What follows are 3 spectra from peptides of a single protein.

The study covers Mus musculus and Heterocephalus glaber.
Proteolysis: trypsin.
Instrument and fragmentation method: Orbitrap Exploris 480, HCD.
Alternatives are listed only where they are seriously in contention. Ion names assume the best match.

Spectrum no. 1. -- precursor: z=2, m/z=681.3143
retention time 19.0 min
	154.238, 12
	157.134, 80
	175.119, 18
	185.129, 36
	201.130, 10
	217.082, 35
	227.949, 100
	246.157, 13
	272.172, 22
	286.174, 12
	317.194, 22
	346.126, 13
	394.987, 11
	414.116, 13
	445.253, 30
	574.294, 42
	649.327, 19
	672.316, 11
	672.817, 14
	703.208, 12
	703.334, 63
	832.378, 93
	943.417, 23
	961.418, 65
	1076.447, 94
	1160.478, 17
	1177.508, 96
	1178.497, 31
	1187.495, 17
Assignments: [(175.12, "y(1) +R"), (246.16, "y(2) +A"), (317.19, "y(3) +A"), (445.25, "y(4) +Q"), (574.29, "y(5) +E"), (703.33, "y(6) +E"), (832.38, "y(7) +Q(deam)"), (961.42, "y(8) +E"), (1076.45, "y(9) +D"), (1177.51, "y(10) +T"), (185.13, "b(2) +AL"), (286.17, "b(3) +T"), (1187.50, "b(11)"), (943.42, "y(8)-H2O"), (1160.48, "y(10)-NH3"), (157.13, "a(2)"), (672.32, "parent-H2O^2+"), (217.08, "internal-TD"), (346.13, "internal-TDE"), (672.82, "parent-H2O^2+ iso1")]
Likeliest peptide: ALTDEQ(deam)EEQAAR [high]

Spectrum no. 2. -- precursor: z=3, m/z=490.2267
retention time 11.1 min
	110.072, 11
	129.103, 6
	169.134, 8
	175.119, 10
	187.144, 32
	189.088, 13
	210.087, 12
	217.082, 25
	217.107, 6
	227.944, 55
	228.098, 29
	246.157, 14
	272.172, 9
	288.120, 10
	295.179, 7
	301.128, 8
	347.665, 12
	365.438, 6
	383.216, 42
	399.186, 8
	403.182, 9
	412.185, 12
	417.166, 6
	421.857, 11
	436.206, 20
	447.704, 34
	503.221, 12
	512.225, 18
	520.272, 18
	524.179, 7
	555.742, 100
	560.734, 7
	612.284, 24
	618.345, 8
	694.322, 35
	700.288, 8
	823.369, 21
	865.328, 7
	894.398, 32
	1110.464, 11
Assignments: [(175.12, "y(1) +R"), (246.16, "y(2) +A"), (383.22, "y(3) +H"), (520.27, "y(4) +H"), (694.32, "y(5) +C(pam)"), (347.67, "y(5)^2+"), (823.37, "y(6) +E"), (412.19, "y(6)^2+"), (894.40, "y(7) +A"), (447.70, "y(7)^2+"), (512.23, "y(8)^2+ +E"), (555.74, "y(9)^2+ +S"), (612.28, "y(10)^2+ +I"), (403.18, "y(6)-H2O^2+"), (503.22, "y(8)-H2O^2+"), (228.10, "b(3)-H2O"), (189.09, "internal-ST"), (217.08, "internal-SE"), (288.12, "internal-SEA"), (110.07, "imm H")]
Likeliest peptide: GSTISEAEC(pam)HHAR [fairly high]

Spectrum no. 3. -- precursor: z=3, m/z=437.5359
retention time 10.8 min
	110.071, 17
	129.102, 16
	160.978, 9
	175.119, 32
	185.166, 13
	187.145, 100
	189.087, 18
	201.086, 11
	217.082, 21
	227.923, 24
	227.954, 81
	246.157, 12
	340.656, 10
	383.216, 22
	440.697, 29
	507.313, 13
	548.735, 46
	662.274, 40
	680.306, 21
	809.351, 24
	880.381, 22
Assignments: [(175.12, "y(1) +R"), (246.16, "y(2) +A"), (383.22, "y(3) +H"), (680.31, "y(5) +C(cam)H"), (340.66, "y(5)^2+"), (809.35, "y(6) +E"), (880.38, "y(7) +A"), (440.70, "y(7)^2+"), (548.74, "y(9)^2+ +SE"), (187.15, "a(2)"), (189.09, "internal-SE-CO"), (201.09, "internal-EA"), (217.08, "internal-SE"), (110.07, "imm H")]
Likeliest peptide: TISEAEC(cam)HHAR [high]

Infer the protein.
PHD finger protein 24 (Phf24, Q80TL4, Mus musculus).

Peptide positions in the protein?
ALTDEQEEQAAR (239-250), GSTISEAECHHAR (308-320), TISEAECHHAR (310-320).

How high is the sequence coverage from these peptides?
6% of the protein: 25 of 400 residues.